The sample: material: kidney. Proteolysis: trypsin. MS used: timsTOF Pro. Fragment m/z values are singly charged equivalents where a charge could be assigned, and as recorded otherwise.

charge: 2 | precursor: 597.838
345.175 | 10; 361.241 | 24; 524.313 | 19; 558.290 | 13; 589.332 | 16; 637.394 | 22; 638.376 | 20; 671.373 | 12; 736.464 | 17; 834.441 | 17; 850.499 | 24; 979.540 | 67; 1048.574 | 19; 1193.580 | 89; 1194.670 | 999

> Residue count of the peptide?
9 amino acid residues.

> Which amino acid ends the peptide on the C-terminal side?
Lysine [K].

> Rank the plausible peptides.
SKENVLYK[hydroxyisobutyryl]K
How sure: 90%

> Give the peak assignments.
345.175 (b(3)), 361.241 (y(2)), 524.313 (y(3)), 558.290 (b(5)), 589.332 (prec-NH3 2+), 637.394 (y(4)), 671.373 (b(6)), 736.464 (y(5)), 834.441 (b(7)), 850.499 (y(6)), 979.540 (y(7)), 1048.574 (b(8)), 1194.670 (prec)

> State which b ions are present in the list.
b3, b5, b6, b7 and b8.

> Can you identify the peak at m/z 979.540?
Assignment for m/z 979.540: y(7), i.e. the last 7 residues (ENVLYKK), charge 1+.

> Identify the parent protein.
26S proteasome regulatory subunit 4 (Psmc1, P62192), residues 422 to 430.

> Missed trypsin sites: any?
n = 1; after K2.